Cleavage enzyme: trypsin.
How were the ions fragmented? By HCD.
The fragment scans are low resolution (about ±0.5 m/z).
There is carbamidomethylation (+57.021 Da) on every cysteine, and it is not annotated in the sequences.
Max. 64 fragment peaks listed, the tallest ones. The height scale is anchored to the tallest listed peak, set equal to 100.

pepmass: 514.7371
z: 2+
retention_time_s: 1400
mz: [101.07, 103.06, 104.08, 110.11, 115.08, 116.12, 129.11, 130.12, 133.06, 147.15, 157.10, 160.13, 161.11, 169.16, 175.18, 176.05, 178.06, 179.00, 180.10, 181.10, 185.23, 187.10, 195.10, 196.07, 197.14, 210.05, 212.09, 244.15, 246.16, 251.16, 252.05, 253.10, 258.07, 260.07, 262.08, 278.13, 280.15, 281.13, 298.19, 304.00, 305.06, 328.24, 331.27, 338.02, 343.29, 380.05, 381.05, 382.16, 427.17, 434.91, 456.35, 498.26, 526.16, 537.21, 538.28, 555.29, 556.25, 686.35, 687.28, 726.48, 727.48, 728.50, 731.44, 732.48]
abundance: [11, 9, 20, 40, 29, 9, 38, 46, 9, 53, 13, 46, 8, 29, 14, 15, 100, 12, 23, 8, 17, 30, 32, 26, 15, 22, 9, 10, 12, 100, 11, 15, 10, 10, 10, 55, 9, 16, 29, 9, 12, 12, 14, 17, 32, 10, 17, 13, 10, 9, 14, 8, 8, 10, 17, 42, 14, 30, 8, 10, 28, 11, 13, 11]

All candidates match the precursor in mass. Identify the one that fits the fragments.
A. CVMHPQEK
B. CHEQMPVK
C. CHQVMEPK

Answer B: CHEQMPVK.

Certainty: firm, 99%
Assigned peaks: 104.08 [immonium M] | 110.11 [immonium H] | 129.11 [y1-H2O] | 130.12 [y1-NH3] | 133.06 [a1] | 147.15 [y1] | 246.16 [y2] | 280.15 [b2-H2O] | 298.19 [b2] | 343.29 [y3] | 427.17 [b3] | 434.91 [y7^2] | 538.28 [b4-NH3] | 555.29 [b4] | 556.25 [b4 13C] | 686.35 [b5] | 687.28 [b5 13C] | 731.44 [y6]